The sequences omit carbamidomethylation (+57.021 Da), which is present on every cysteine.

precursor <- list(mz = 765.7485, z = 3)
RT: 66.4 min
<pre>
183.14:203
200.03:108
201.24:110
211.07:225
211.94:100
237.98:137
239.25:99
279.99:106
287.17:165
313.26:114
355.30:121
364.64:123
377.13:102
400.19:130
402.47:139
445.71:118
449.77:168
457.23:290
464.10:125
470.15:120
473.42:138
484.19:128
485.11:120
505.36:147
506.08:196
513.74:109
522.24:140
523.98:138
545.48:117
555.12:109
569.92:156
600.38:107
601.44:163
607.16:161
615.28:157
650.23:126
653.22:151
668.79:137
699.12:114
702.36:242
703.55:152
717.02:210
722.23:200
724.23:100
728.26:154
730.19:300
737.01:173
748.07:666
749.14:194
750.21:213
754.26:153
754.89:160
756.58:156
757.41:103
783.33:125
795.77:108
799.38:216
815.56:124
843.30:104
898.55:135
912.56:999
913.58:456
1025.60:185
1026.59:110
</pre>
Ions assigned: 473.42: y4+; 601.44: y5+; 702.36: y6+; 815.56: y7+; 912.56: y8+; 1025.60: y9+; 569.92: y10++; 728.26: b6+; 799.38: b7+; 470.15: b4-NH3+; 913.58: y8+ M+1
Candidate: QDQDIQAVATSLLPLTQANLR (prob. 0.99)
Modified residues: none | Elemental formula: C98H167N29O34 | Monoisotopic mass: 2294.2230 Da | Error: +0.3 ppm | Protein: Shiftless antiviral inhibitor of ribosomal frameshifting protein homolog (Shfl, Q8CAK3) | Organism: Mus musculus | Residues the ladder does not order: Q1-Q6, V8-S11, A18-R21

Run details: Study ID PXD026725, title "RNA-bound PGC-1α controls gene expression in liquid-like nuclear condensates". The analysed material came from Mus musculus. Digest: trypsin. Fragment tolerance: 0.5 m/z.